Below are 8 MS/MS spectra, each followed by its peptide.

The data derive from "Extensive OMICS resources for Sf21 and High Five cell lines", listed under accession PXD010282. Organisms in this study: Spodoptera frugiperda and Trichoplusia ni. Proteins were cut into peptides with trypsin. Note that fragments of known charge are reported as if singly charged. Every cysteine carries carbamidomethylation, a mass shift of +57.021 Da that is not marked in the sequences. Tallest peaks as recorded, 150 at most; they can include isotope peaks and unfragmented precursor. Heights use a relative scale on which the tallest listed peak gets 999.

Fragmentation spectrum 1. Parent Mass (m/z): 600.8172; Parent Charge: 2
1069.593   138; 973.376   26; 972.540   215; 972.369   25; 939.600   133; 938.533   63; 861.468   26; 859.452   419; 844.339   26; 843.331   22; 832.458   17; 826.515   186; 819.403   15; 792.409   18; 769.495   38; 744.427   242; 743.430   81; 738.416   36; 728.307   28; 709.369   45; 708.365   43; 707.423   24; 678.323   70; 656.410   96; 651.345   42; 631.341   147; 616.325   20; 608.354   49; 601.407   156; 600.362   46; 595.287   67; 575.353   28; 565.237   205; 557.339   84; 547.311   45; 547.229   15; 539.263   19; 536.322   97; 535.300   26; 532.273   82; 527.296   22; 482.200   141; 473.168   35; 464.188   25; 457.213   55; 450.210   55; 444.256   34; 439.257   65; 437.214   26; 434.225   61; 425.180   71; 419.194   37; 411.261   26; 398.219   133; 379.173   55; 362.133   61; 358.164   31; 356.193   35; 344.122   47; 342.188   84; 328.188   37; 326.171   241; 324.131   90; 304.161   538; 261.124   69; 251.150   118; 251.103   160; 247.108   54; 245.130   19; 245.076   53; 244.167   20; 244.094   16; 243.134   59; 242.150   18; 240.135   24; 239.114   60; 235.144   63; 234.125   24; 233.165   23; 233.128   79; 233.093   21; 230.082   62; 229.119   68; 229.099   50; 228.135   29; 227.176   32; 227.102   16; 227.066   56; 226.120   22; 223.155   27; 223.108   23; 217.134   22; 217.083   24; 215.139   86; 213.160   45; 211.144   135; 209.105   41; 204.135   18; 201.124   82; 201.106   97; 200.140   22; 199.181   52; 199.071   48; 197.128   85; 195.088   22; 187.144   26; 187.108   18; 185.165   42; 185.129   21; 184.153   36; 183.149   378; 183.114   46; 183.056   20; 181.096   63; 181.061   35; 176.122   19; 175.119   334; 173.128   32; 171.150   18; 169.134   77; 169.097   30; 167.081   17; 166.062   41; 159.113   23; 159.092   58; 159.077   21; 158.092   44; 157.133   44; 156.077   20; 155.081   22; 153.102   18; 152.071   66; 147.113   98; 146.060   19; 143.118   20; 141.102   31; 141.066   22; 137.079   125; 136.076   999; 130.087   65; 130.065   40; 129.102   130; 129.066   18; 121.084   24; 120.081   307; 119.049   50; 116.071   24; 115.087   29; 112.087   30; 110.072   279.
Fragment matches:
112.087  imm R-NH3
158.092  y_1-NH3
175.119  y_1
176.122  y_1 isotope
201.106  a_2
229.099  b_2
304.161  y_2
326.171  int(PID)
328.188  int(DLV)
342.188  b_3
358.164  int(IDE)
419.194  y_3
439.257  int(PIDL)
457.213  b_4
532.273  y_4
535.300  y_9(2+)
631.341  y_5
744.427  y_6
859.452  y_7
972.540  y_8
1069.593  y_9
Likeliest peptide: MPIDLVIDER, probability 0.99

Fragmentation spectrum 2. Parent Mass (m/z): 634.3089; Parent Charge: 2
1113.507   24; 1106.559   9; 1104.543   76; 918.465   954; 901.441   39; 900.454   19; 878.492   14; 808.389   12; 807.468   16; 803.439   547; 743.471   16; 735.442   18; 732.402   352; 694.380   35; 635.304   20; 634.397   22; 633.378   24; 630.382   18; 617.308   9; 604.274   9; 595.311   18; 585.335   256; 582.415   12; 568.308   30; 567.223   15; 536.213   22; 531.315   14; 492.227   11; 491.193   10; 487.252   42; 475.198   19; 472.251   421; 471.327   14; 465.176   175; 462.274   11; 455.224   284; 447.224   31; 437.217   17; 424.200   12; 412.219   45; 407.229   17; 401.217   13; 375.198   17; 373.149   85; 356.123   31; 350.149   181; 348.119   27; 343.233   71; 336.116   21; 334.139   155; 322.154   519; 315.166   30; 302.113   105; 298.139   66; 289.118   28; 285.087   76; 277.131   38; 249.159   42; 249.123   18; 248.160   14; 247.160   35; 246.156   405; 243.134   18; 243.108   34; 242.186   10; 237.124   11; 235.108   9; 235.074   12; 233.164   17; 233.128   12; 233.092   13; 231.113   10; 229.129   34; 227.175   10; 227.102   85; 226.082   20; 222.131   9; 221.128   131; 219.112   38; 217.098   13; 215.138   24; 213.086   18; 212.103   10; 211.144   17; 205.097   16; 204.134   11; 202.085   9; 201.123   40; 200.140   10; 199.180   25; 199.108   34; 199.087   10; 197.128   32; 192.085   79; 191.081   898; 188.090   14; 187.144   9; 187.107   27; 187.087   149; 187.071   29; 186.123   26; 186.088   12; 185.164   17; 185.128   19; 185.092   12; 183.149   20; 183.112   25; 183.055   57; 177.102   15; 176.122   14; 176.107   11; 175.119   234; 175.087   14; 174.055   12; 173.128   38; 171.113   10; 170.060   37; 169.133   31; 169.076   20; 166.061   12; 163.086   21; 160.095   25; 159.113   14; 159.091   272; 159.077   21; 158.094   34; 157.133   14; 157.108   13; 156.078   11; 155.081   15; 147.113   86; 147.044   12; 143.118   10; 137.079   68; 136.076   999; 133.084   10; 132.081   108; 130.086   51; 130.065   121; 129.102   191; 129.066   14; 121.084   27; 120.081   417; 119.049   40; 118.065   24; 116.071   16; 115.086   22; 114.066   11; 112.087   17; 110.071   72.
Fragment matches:
112.087  imm R-NH3
120.081  imm F
121.084  imm F isotope
136.076  imm Y
137.079  imm Y isotope
157.108  y_1-H2O
158.094  y_1-NH3
159.077  int(DA-CO)
159.091  imm W
160.095  imm W isotope
175.119  y_1
176.122  y_1 isotope
183.149  int(LP-CO)
187.071  int(DA)
199.108  int(PE-CO)
211.144  int(LP)
219.112  int(AF)
227.102  int(PE)
229.129  y_2-NH3
246.156  y_2
247.160  y_2 isotope
248.160  y_2 2nd isotope
298.139  int(PEA)
302.113  int(WD)
322.154  a_2
334.139  int(DAF)
350.149  b_2
373.149  int(WDA)
375.198  y_3
447.224  int(DAFL)
455.224  y_4-NH3
465.176  b_3
472.251  y_4
487.252  int(FLPE)
536.213  b_4
568.308  y_5-NH3
585.335  y_5
732.402  y_6
803.439  y_7
900.454  y_8-H2O
901.441  y_8-NH3
918.465  y_8
1104.543  y_9
Likeliest peptide: YWDAFLPEAR, probability 0.99

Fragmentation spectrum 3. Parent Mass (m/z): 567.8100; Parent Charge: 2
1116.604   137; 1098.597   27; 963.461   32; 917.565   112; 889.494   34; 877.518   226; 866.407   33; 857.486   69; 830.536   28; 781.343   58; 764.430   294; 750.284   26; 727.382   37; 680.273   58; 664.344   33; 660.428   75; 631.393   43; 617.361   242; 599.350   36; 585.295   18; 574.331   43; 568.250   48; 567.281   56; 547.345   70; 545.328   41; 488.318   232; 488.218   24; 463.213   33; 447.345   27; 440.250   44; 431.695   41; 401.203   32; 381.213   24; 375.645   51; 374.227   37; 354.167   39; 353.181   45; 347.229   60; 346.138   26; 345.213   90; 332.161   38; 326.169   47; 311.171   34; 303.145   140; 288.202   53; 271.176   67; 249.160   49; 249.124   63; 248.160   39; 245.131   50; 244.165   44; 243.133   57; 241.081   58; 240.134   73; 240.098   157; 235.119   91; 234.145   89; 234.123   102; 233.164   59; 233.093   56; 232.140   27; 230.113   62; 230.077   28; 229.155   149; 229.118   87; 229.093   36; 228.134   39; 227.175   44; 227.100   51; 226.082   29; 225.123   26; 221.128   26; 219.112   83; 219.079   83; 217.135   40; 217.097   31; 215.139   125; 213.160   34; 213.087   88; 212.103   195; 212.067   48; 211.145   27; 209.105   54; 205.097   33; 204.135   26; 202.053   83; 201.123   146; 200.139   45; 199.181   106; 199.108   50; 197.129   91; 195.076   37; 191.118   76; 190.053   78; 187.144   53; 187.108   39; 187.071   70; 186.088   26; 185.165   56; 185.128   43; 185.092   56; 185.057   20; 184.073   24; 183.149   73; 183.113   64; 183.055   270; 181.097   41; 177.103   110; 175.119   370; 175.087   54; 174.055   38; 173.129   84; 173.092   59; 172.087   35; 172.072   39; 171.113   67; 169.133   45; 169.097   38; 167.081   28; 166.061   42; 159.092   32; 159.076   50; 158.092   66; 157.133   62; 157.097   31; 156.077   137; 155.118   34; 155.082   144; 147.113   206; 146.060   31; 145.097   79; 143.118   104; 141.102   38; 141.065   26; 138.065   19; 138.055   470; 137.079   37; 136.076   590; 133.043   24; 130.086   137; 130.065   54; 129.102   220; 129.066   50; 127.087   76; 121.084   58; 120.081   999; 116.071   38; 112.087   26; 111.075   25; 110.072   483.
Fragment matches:
112.087  imm R-NH3
120.081  imm F
121.084  imm F isotope
158.092  y_1-NH3
175.119  y_1
230.113  a_2
240.098  b_2-H2O
241.081  b_2-NH3
271.176  y_2-NH3
288.202  y_2
353.181  b_3-H2O
354.167  b_3-NH3
488.318  y_4
599.350  y_5-H2O
617.361  y_5
764.430  y_6
877.518  y_7
Likeliest peptide: QELFESILR, probability 0.99

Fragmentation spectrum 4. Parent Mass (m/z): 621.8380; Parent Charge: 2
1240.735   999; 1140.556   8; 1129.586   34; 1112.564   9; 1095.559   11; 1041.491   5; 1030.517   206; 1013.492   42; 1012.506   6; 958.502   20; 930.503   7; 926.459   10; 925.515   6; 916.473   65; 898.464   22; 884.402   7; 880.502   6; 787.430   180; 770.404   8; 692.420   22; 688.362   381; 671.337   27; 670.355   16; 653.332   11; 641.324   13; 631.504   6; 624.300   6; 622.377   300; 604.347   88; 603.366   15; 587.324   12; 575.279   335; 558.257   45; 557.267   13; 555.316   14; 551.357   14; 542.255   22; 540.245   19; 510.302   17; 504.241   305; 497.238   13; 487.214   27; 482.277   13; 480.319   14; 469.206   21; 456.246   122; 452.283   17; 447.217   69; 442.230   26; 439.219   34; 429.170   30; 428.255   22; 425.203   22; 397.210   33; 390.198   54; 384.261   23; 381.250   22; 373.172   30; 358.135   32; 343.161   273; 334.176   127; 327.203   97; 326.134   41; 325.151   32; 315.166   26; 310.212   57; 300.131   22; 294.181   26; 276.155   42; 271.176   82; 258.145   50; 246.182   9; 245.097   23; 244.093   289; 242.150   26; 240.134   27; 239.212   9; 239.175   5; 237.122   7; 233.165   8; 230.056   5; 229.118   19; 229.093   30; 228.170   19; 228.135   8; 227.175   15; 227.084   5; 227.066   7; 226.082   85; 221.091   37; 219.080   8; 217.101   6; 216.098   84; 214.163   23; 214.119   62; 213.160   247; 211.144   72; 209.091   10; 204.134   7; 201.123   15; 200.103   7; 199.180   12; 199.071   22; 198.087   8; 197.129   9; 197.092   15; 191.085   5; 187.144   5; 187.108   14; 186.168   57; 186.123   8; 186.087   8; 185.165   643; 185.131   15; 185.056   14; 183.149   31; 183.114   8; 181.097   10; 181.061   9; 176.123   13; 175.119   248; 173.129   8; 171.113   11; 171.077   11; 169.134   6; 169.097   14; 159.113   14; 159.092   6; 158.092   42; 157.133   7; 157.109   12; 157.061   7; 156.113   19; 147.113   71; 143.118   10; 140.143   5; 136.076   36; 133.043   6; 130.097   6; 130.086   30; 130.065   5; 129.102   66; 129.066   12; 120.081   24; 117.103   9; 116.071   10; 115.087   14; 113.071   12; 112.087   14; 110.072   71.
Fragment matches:
129.066  int(AG)
129.102  y_1-H2O
130.086  y_1-NH3
147.113  y_1
185.165  a_2
186.087  int(AGG)
186.123  int(VN-CO)
186.168  a_2 isotope
201.123  int(EV-CO)
213.160  b_2
214.119  int(VN)
214.163  b_2 isotope
216.098  int(NE-CO)
217.101  int(NE-CO) isotope
226.082  int(NE-H2O)
227.084  int(NE-H2O) isotope
229.093  int(GGN)
229.118  int(EV)
242.150  int(LAG)
244.093  int(NE)
245.097  int(NE) isotope
258.145  y_2-H2O
276.155  y_2
300.131  int(AGGN)
325.151  int(VNE-H2O)
327.203  b_3
343.161  int(VNE)
358.135  int(GGNE)
373.172  y_3-NH3
390.198  y_3
439.219  b_4-NH3
442.230  int(VNEV)
447.217  y_4
456.246  b_4
487.214  y_5-NH3
504.241  y_5
555.316  b_5
557.267  y_6-H2O
558.257  y_6-NH3
575.279  y_6
670.355  y_7-H2O
671.337  y_7-NH3
688.362  y_7
770.404  y_8-NH3
787.430  y_8
898.464  y_9-H2O
916.473  y_9
1012.506  y_10-H2O
1013.492  y_10-NH3
1030.517  y_10
1112.564  y_11-NH3
1129.586  y_11
Likeliest peptide: IVNEVLAGGNEK, probability 0.99

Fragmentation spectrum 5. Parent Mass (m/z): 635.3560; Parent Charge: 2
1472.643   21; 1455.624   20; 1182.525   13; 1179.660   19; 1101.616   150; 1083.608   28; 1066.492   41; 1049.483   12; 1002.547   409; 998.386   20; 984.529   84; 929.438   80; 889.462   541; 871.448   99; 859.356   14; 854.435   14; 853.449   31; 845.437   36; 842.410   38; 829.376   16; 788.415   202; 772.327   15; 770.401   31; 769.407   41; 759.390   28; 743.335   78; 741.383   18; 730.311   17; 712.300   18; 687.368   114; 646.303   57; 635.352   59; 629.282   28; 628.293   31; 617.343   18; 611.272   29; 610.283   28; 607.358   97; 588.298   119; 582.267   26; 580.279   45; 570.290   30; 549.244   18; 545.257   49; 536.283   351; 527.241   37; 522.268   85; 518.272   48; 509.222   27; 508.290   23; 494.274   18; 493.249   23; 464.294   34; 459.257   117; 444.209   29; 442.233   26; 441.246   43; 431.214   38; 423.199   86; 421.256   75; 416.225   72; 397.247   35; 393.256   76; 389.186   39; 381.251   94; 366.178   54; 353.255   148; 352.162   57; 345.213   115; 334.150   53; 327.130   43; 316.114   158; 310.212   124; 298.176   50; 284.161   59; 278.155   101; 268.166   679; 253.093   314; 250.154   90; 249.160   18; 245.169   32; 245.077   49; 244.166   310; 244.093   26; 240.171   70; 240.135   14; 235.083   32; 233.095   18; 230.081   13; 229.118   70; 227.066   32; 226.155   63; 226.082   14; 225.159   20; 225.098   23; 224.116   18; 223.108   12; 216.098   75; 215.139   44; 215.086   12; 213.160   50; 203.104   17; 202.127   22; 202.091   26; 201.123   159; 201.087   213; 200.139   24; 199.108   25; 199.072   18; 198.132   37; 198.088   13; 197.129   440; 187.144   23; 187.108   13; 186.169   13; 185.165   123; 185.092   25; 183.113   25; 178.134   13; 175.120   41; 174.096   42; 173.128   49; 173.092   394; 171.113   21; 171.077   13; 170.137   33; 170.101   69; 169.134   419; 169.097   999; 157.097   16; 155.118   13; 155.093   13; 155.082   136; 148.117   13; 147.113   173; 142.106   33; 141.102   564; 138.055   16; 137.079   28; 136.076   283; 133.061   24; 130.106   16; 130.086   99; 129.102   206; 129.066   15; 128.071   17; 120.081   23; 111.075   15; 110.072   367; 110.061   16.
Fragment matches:
129.102  y_1-H2O
130.086  y_1-NH3
130.106  y_1-H2O isotope
141.102  a_2
142.106  a_2 isotope
147.113  y_1
148.117  y_1 isotope
169.097  b_2
169.134  int(PV-CO)
170.101  b_2 isotope
170.137  int(PV-CO) isotope
171.113  int(TP-CO)
173.128  int(TV-CO)
183.113  int(TV-H2O)
185.092  int(TT-H2O)
185.165  int(VI-CO)
186.169  int(VI-CO) isotope
187.144  int(IT-CO)
197.129  int(PV)
198.088  int(NT-H2O)
198.132  int(PV) isotope
199.108  int(TP)
201.123  int(TV)
202.127  int(TV) isotope
203.104  int(TT)
213.160  int(VI)
215.139  int(IT)
216.098  int(NT)
226.082  int(EN-H2O)
226.155  y_2-H2O
229.118  int(VE)
240.171  a_3
244.093  int(EN)
244.166  y_2
245.169  y_2 isotope
250.154  b_3-H2O
268.166  b_3
310.212  int(PVI)
345.213  y_3
353.255  a_4
381.251  b_4
431.214  int(TTVE)
441.246  y_4-H2O
442.233  y_4-NH3
444.209  int(TVEN)
459.257  y_4
570.290  y_5-H2O
588.298  y_5
635.352  precursor(2+)
687.368  y_6
770.401  y_7-H2O
788.415  y_7
871.448  y_8-H2O
889.462  y_8
984.529  y_9-H2O
1002.547  y_9
1083.608  y_10-H2O
1101.616  y_10
Likeliest peptide: APVITTVENTPK, probability 0.99

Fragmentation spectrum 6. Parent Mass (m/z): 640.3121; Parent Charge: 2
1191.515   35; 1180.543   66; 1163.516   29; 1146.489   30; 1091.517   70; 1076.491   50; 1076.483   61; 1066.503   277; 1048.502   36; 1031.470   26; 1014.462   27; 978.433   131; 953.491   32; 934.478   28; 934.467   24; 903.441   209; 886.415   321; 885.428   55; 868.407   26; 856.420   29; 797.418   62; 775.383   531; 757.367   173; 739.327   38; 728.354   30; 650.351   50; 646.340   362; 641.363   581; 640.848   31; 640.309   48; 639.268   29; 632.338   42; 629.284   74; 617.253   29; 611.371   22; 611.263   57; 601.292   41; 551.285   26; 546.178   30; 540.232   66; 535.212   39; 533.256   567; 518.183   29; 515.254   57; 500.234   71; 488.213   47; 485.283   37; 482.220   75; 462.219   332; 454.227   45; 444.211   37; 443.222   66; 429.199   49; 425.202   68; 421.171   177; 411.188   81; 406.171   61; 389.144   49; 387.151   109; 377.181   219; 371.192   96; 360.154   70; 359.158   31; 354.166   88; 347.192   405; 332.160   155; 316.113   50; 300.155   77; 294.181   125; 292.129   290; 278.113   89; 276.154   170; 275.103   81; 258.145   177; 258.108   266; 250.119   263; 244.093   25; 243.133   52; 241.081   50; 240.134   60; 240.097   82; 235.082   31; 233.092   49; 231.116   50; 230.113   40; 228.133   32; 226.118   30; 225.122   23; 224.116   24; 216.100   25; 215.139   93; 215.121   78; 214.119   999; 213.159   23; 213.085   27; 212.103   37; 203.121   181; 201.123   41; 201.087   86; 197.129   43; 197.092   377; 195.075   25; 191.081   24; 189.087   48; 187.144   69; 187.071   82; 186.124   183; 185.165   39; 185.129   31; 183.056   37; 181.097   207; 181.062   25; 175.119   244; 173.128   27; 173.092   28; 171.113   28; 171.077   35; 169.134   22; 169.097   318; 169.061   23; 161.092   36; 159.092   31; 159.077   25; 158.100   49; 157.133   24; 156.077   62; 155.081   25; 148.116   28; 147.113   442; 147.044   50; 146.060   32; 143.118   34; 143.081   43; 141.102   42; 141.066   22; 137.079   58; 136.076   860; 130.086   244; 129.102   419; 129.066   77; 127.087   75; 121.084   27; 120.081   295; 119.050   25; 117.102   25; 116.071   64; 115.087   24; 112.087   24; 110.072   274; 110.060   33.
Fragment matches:
129.102  y_1-H2O
130.086  y_1-NH3
136.076  imm Y
137.079  imm Y isotope
147.113  y_1
148.116  y_1 isotope
157.133  int(IA-CO)
159.077  int(AD-CO)
173.092  int(AE-CO)
185.129  int(IA)
186.124  a_2
187.071  int(AD)
197.092  b_2-NH3
201.087  int(AE)
214.119  b_2
215.121  b_2 isotope
215.139  int(EI-CO)
225.122  int(EI-H2O)
230.113  int(QE-CO)
240.097  int(QE-H2O)
243.133  int(EI)
250.119  int(NY-CO)
258.108  int(QE)
258.145  y_2-H2O
276.154  y_2
278.113  int(NY)
292.129  int(YQ)
300.155  int(IAD)
316.113  int(DAE)
347.192  y_3
360.154  b_3-NH3
371.192  int(QEI)
377.181  b_3
387.151  int(ADAE)
406.171  int(NYQ)
421.171  int(YQE)
429.199  int(EIAD)
443.222  y_8-H2O(2+)
444.211  y_4-H2O
462.219  y_4
488.213  b_4-NH3
533.256  y_5
535.212  int(NYQE)
617.253  b_5-NH3
640.309  precursor(2+)
646.340  y_6
757.367  y_7-H2O
775.383  y_7
885.428  y_8-H2O
886.415  y_8-NH3
903.441  y_8
1048.502  y_9-H2O
1066.503  y_9
1163.516  y_10-NH3
1180.543  y_10
Likeliest peptide: VNYQEIADAEK, probability 0.99

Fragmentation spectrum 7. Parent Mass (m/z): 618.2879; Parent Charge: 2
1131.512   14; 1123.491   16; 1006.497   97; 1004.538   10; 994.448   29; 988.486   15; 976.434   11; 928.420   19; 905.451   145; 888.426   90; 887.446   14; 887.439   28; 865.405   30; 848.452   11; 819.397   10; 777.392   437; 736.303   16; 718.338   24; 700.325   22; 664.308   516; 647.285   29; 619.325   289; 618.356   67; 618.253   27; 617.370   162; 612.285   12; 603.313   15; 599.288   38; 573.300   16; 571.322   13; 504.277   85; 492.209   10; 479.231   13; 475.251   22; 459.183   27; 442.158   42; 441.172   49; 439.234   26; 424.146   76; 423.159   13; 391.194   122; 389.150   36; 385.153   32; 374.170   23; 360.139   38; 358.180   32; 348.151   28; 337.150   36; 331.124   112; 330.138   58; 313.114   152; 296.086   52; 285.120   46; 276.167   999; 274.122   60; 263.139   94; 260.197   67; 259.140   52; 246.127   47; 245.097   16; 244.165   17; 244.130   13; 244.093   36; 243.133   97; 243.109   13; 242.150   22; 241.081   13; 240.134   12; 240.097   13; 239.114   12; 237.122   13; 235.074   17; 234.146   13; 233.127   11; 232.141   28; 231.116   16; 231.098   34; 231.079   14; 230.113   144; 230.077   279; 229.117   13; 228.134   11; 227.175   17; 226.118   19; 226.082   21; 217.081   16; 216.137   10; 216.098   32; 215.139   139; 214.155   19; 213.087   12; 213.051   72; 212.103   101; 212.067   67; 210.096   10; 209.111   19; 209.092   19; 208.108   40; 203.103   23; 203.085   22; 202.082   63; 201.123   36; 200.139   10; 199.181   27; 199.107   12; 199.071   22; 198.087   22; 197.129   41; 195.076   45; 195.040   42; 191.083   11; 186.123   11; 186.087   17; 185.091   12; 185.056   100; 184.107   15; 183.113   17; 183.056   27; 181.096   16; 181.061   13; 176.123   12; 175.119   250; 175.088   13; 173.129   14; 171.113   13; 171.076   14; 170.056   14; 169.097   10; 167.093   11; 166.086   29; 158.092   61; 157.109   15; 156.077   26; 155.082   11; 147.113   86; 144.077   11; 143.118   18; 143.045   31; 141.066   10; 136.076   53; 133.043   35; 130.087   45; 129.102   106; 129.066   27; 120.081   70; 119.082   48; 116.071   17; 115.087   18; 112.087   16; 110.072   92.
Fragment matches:
112.087  imm R-NH3
133.043  imm C(cam)
157.109  y_1-H2O
158.092  y_1-NH3
175.119  y_1
176.123  y_1 isotope
198.087  int(NT-H2O)
199.071  int(DT-H2O)
201.123  int(ID-CO)
202.082  a_2
203.085  a_2 isotope
212.067  b_2-H2O
212.103  int(TQ-H2O)
213.051  b_2-NH3
214.155  int(QI-CO)
216.098  int(NT)
217.081  int(DT)
229.117  int(ID)
230.077  b_2
230.113  int(TQ)
231.079  b_2 isotope
231.116  int(TQ) isotope
242.150  int(QI)
246.127  int(IC-CO)
259.140  y_2-NH3
274.122  int(IC)
276.167  y_2
313.114  b_3-H2O
331.124  b_3
374.170  y_3-NH3
389.150  int(CID)
391.194  y_3
441.172  b_4-H2O
442.158  b_4-NH3
459.183  b_4
504.277  y_4
647.285  y_5-NH3
664.308  y_5
777.392  y_6
887.439  y_7-H2O
888.426  y_7-NH3
905.451  y_7
988.486  y_8-H2O
1006.497  y_8
Likeliest peptide: DNTQICIDTR, probability 0.99

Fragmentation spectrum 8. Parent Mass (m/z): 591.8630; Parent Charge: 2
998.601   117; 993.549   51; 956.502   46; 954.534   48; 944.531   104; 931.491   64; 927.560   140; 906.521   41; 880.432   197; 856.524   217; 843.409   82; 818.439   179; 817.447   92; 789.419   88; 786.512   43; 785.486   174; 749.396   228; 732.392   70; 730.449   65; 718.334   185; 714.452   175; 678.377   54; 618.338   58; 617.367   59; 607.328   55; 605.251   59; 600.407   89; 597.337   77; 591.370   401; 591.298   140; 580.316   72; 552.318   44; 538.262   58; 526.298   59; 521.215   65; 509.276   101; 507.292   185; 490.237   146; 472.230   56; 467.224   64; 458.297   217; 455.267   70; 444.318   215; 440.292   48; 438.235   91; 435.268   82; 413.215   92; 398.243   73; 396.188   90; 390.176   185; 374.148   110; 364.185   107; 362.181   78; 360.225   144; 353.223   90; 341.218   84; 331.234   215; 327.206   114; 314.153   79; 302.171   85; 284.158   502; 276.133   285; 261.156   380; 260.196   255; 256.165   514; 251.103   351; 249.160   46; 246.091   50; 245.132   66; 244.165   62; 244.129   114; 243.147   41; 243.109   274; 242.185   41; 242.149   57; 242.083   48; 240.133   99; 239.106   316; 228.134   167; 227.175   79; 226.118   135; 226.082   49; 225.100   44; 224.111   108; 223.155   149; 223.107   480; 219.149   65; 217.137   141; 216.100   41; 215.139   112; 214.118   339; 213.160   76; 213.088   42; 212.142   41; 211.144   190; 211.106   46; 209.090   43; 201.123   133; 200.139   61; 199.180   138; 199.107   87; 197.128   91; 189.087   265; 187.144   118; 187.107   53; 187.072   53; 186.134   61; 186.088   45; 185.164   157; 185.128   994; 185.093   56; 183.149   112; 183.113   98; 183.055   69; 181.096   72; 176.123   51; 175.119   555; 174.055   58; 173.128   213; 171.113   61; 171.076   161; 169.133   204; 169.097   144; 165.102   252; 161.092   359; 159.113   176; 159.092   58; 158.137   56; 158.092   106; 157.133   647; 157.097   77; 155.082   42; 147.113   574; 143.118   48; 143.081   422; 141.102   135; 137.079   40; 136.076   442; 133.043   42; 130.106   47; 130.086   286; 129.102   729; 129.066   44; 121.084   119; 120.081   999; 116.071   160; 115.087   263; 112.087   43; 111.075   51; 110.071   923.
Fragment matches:
129.102  y_1-H2O
130.086  y_1-NH3
130.106  y_1-H2O isotope
147.113  y_1
157.133  a_2
158.137  a_2 isotope
185.128  b_2
186.134  b_2 isotope
214.118  int(AAA)
242.185  y_2-H2O
243.109  int(ANG)
256.165  b_3
260.196  y_2
327.206  b_4
331.234  y_3
341.218  int(GVIA)
398.243  b_5
444.318  y_4
600.407  y_6
714.452  y_7
785.486  y_8
856.524  y_9
927.560  y_10
998.601  y_11
Likeliest peptide: LAAAAANGVIALK, probability 0.99